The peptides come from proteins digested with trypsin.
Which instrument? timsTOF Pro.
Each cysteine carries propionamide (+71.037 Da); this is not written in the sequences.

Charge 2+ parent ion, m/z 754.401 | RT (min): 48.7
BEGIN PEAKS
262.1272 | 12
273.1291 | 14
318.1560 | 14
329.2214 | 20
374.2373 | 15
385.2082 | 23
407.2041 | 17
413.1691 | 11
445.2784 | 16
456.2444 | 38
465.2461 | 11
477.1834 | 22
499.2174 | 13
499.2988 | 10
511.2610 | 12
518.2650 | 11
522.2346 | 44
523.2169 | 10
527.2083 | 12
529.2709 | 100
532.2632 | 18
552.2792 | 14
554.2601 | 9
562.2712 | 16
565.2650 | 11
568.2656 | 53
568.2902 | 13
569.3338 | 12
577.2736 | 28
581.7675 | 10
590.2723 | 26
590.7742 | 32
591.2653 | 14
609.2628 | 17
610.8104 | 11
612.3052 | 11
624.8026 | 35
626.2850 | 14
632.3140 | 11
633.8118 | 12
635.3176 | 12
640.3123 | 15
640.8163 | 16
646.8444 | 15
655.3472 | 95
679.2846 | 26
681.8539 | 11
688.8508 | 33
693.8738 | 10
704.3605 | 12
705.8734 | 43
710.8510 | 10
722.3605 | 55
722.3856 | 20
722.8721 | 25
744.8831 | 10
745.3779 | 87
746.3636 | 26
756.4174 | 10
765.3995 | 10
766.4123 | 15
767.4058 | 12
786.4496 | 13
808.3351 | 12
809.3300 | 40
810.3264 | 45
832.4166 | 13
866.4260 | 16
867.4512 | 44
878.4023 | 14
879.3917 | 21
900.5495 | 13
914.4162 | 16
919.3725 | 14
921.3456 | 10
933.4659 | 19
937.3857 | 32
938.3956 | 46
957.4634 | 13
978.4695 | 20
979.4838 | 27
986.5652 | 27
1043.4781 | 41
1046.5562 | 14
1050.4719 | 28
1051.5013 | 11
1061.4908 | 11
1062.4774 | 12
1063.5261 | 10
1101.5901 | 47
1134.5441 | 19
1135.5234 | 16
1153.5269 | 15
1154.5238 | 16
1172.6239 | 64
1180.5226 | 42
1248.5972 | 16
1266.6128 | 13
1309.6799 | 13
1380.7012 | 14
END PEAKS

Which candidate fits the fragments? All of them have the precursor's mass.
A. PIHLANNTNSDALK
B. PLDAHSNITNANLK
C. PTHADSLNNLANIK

C, PTHADSLNNLANIK. The b and y ions that match come to 3 for A, 8 for B and 17 for C.

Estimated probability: 0.99
Labelled peaks: b3-H2O 318.1560 | y3 374.2373 | y7-NH3 2+ 385.2082 | b4 407.2041 | y4 445.2784 | b5 522.2346 | b10 2+ 532.2632 | b6 609.2628 | b12 2+ 624.8026 | y12-NH3 2+ 646.8444 | y12 2+ 655.3472 | y13 2+ 705.8734 | y7 786.4496 | y9 986.5652 | b10 1063.5261 | y10 1101.5901 | b11 1134.5441 | y11 1172.6239 | b12 1248.5972 | y12 1309.6799